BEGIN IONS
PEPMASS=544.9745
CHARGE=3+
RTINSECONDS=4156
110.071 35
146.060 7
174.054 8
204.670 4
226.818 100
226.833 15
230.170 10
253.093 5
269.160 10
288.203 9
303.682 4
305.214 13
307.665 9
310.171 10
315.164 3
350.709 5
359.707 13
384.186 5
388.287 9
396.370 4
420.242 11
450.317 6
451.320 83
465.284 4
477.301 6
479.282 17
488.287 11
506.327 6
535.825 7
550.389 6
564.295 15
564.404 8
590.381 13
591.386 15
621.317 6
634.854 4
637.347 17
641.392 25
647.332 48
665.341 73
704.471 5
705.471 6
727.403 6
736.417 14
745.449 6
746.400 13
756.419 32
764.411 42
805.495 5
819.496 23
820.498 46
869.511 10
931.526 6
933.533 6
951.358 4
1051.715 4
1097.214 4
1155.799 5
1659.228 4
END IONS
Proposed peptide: (tmtpro)-DSGTVLDW(kyn)K(tmtpro) (0.90)
Modified residues: a TMTpro tag on the N-terminus, oxidation to kynurenine on W8 and a TMTpro tag on K9; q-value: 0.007; Residues whose order the peaks leave open: S2-G3
Peaks accounted for: whole tag 305.214, b1 420.242, y1 451.320, a2 479.282, b3 564.295, a4 637.347, y2 641.392, b4-H2O 647.332, b4 665.341, a5 736.417, b5-H2O 746.400, y3 756.419, b5 764.411, y4 869.511

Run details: Proteolysis: trypsin. The mass spectrometer was Orbitrap Fusion Lumos.